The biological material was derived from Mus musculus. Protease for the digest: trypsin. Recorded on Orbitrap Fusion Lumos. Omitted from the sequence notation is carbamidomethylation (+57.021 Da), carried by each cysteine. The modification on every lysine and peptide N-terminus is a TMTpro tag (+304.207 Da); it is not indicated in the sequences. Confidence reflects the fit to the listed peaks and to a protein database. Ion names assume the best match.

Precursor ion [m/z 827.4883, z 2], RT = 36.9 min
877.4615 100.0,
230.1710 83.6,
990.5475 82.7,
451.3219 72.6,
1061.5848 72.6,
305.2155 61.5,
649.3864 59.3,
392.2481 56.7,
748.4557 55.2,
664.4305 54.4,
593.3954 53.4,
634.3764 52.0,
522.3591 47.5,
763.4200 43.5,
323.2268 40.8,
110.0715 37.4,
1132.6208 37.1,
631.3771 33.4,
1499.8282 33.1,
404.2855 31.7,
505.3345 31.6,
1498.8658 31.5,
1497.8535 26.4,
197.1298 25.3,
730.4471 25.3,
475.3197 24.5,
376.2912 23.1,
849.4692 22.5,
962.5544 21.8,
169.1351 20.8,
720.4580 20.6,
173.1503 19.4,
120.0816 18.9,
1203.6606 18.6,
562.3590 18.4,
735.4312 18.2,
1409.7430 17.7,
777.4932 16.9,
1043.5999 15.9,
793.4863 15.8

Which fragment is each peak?
y(1) +K 451.3219, y(2) +A 522.3591, y(3) +A 593.3954, y(4) +A 664.4305, b(1) +S 392.2481, b(2) +L 505.3345, b(3) +E 634.3764, b(4) +E 763.4200, b(5) +N 877.4615, b(6) +L 990.5475, b(7) +A 1061.5848, b(8) +A 1132.6208, b(9) +A 1203.6606, a(5) 849.4692, a(6) 962.5544, cleaved tag 305.2155

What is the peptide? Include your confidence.
1. SLEENLAAAK [confident, 99%]

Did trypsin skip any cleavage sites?
No, none.

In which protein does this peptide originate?
Leucine zipper transcription factor-like protein 1 (Lztfl1, Q9JHQ5), residues 235 to 244.

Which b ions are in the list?
b1, b2, b3, b4, b5, b6, b7, b8 and b9.

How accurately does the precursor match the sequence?
Using the theoretical m/z of 827.4870, one obtains an error of +1.6 ppm.